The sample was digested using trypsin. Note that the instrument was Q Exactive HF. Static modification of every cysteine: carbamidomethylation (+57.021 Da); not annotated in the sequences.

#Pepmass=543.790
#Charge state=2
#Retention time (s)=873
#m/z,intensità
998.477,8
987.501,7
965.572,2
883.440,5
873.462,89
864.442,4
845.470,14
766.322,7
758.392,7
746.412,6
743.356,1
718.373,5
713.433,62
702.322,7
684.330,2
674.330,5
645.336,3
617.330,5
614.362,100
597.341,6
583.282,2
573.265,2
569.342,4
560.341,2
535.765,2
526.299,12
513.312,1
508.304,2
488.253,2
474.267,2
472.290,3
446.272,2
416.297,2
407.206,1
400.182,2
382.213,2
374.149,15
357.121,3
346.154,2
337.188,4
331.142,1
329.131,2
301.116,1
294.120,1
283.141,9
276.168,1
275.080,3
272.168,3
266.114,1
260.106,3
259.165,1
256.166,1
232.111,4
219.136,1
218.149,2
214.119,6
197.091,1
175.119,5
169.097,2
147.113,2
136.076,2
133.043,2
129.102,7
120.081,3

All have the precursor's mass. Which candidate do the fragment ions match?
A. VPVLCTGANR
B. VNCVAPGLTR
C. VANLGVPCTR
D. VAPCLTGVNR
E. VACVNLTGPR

B
Counting the matched b and y ions gives 2 for A, 10 for B, 3 for C, 2 for D and 5 for E.

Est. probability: 0.99
Fragment ions: 133.043 = immonium C(cam) | 169.097 = AP internal | 175.119 = y1 | 197.091 = b2-NH3 | 214.119 = b2 | 232.111 = CV-CO internal | 260.106 = CV internal | 272.168 = y5++ | 275.080 = NC internal | 276.168 = y2 | 331.142 = CVA internal | 346.154 = a3 | 357.121 = b3-NH3 | 374.149 = b3 | 446.272 = y4 | 526.299 = y5-NH3 | 597.341 = y6-NH3 | 614.362 = y6 | 713.433 = y7 | 873.462 = y8 | 987.501 = y9